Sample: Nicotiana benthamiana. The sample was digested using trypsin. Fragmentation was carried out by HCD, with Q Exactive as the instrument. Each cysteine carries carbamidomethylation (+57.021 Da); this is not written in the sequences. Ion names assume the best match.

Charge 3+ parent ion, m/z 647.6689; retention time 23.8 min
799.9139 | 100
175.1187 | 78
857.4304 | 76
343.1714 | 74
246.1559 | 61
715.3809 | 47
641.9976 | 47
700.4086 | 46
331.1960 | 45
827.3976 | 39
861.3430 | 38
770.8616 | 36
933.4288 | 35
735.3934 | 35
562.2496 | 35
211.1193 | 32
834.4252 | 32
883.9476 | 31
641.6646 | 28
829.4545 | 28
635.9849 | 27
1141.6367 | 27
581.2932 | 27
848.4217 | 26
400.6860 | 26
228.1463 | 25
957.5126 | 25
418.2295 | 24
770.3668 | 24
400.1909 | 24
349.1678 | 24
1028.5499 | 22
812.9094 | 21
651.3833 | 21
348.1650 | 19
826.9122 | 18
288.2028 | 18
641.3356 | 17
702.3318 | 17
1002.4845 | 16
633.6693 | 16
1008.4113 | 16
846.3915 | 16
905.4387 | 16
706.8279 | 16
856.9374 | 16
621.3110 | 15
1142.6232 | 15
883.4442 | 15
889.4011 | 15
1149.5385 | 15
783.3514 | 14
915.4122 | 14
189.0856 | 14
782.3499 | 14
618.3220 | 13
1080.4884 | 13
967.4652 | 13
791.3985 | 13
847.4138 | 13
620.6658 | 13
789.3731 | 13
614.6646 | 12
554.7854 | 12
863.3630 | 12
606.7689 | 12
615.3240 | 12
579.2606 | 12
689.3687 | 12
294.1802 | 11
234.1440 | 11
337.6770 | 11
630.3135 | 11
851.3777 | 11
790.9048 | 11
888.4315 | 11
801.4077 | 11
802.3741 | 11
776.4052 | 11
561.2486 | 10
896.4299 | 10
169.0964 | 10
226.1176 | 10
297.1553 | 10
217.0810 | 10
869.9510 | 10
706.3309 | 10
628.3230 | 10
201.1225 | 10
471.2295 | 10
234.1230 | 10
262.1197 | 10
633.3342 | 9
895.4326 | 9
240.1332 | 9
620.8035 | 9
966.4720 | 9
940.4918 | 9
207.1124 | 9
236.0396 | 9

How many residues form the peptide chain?
17 residues in total.

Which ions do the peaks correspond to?
- 175.1187: y1
- 288.2028: y2
- 1142.6232: y10
- 857.4304: y15^2
- 228.1463: b2
- 471.2295: b4
- 400.1909: b7^2
- 620.8035: b11^2
- 706.3309: b13^2
- 770.8616: b14^2
- 827.3976: b15^2
- 883.9476: b16^2
- 940.4918: y8-H2O
- 791.3985: y14-H2O^2
- 848.4217: y15-H2O^2
- 211.1193: b2-NH3
- 782.3499: b7-NH3
- 895.4326: b8-NH3
- 966.4720: b9-NH3
- 641.6646: p-H2O^3
- 641.9976: p-NH3^3
- 343.1714: int EGR
- 706.8279: b13^2+i
- 896.4299: b8-NH3+i

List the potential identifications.
ARNEGRDLAQEGNEIIR
Probability correct: 0.99

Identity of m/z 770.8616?
What appears at m/z 770.8616 is b14^2, namely the first 14 residues (ARNEGRDLAQEGNE), charge 2+.